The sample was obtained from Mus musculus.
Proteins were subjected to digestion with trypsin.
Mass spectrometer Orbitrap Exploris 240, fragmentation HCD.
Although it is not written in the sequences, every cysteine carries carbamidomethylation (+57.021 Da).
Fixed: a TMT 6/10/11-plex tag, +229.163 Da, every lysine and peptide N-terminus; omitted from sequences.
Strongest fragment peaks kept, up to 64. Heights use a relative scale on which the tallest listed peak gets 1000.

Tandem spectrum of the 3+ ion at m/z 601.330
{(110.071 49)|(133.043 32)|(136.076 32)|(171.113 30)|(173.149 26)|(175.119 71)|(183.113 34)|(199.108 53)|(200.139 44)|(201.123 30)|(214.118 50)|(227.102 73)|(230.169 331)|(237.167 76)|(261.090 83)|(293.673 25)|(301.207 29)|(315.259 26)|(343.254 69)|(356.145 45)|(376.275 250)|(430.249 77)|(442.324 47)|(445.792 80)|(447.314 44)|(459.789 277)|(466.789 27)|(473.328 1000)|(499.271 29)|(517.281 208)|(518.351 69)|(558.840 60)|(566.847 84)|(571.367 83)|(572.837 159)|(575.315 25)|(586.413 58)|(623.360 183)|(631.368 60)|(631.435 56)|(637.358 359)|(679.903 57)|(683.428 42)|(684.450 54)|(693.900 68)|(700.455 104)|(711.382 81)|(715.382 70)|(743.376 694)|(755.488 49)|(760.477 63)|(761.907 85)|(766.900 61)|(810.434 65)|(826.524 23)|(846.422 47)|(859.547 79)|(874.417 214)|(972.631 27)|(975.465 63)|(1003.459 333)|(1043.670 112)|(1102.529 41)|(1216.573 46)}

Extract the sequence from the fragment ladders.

The 3+ precursor ion, m/z 601.330, has neutral mass 1800.968 Da.

y ladder, starting at 19.018 for water plus a proton, read from the C-terminus:
y1 376.275: +357.257 = K(+229.16)
y2 473.328: +97.053 = P
y3 586.413: +113.085 = L/I
y4 700.455: +114.042 = N
Subtract the last y ion from the whole peptide (MH+): 1101.52 = a gap, left open

Starting from a proton (1.007), the b series reads from the N-terminus:
b1 301.207: +300.200 = A with the terminal +229.16
b2 430.249: +129.042 = E
b3 517.281: +87.032 = S
b5 743.376: +226.095 = a gap that could be E + P
b6 874.417: +131.041 = M
b7 1003.459: +129.042 = E
b8 1102.529: +99.070 = V
b9 1216.573: +114.044 = N
Last b ion to MH+ minus water: 567.39 = a gap, left open

These steps get as far as AES<gap 226.095>MEVNLPK, leaving the gaps open. L = Leu or Ile.

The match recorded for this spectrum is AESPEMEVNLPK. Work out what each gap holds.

PE weighs 226.095, for the gap of 226.095.
Peptide mass: 1800.970 Da (calculated).

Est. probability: 0.99
Matched peaks:
mz,ion
199.108,internal PE-CO
214.118,internal VN
227.102,internal PE
230.169,tag ion
237.167,y2++
261.090,internal EM
301.207,b1+
376.275,y1+
430.249,b2+
473.328,y2+
499.271,b3-H2O+
517.281,b3+
586.413,y3+
683.428,y4-NH3+
700.455,y4+
715.382,a5+
743.376,b5+
846.422,a6+
874.417,b6+
975.465,a7+
1003.459,b7+
1102.529,b8+
1216.573,b9+